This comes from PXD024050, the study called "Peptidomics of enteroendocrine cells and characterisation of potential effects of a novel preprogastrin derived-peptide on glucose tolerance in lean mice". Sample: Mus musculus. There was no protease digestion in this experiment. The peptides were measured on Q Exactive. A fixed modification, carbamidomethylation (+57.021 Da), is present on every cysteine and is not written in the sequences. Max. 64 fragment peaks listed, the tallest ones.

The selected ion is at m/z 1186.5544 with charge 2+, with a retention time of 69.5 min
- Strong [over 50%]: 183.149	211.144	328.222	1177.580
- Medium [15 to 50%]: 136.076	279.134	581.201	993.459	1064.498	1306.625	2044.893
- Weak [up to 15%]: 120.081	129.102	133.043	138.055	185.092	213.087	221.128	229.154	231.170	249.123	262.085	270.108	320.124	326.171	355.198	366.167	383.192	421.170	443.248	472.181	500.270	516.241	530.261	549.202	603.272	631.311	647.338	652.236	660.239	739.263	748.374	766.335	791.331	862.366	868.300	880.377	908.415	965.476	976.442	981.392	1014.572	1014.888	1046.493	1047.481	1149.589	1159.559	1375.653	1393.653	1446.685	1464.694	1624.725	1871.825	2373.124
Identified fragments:
| m/z | ion |
|---|---|
| 231.170 | y2 +IV |
| 328.222 | y3 +P |
| 443.248 | y4 +D |
| 500.270 | y5 +G |
| 647.338 | y6 +F |
| 908.415 | y8 +CT |
| 516.241 | b6 |
| 603.272 | b7 +S |
| 766.335 | b8 +Y |
| 880.377 | b9 +N |
| 993.459 | b10 +L |
| 1064.498 | b11 +A |
| 1177.580 | b12 +I |
| 1306.625 | b13 +E |
| 1393.653 | b14 +S |
| 1464.694 | b15 +A |
| 1624.725 | b16 +C |
| 2044.893 | b20 |
| 862.366 | b9-H2O |
| 976.442 | b10-NH3 |
| 1046.493 | b11-H2O |
| 1047.481 | b11-NH3 |
| 1375.653 | b14-H2O |
| 1446.685 | b15-H2O |
| 1149.589 | a12 |
| 183.149 | internal PI-CO |
| 185.092 | internal DP-CO |
| 211.144 | internal PI |
| 213.087 | internal DP |
| 221.128 | internal TF-CO |
| 249.123 | internal TF |
| 262.085 | internal CT |
| 270.108 | internal GDP |
| 320.124 | internal FGD |
| 326.171 | internal DPI |
| 383.192 | internal GDPI |
| 421.170 | internal TFGD |
| 120.081 | immonium F |
| 133.043 | immonium C(cam) |
| 136.076 | immonium Y |
Possible peptides:
- KGGTGDSYNLAIESACTFGDPIV - 0.99
Modified residues: only the fixed ones; Formula: C102H158N26O37S; Backbone bonds with an ion: 16 of 22; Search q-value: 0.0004; Neutral mass: 2371.094 Da